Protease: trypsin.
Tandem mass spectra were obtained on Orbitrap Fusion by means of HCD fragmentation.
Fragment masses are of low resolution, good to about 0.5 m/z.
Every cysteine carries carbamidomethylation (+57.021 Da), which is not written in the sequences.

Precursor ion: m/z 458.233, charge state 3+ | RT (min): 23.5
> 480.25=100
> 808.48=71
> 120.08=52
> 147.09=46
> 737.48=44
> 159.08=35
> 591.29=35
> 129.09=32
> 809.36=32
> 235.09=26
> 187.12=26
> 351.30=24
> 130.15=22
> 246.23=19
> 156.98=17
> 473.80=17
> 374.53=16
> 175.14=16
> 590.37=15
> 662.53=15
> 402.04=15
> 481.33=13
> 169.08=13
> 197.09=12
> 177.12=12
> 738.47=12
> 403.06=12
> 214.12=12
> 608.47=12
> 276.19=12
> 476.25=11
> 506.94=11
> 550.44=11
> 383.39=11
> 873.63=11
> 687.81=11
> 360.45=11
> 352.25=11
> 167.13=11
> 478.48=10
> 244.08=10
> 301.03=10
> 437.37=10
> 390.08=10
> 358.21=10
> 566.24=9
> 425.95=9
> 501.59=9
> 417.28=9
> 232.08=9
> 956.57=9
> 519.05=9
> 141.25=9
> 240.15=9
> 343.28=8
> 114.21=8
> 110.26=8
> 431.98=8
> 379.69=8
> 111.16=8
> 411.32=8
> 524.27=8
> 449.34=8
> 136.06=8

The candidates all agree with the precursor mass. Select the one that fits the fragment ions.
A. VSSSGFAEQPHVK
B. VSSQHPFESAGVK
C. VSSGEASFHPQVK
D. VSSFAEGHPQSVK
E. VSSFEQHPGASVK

VSSSGFAEQPHVK, candidate A. Matched b and y ions stand at 12 for A, 9 for B, 6 for C, 6 for D and 6 for E.

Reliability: 0.99
What each peak is: 120.08 imm. F | 129.09 y1-H2O | 147.09 y1 | 159.08 a2 | 169.08 b2-H2O | 187.12 b2 | 246.23 y2 | 383.39 b8++ or y3 | 478.48 y8++ | 480.25 y4 | 481.33 y4 M+1 | 506.94 y9++ | 550.44 y10++ | 590.37 y5-H2O | 608.47 y5 | 737.48 y6 | 738.47 y6 M+1 | 808.48 y7 | 809.36 y7 M+1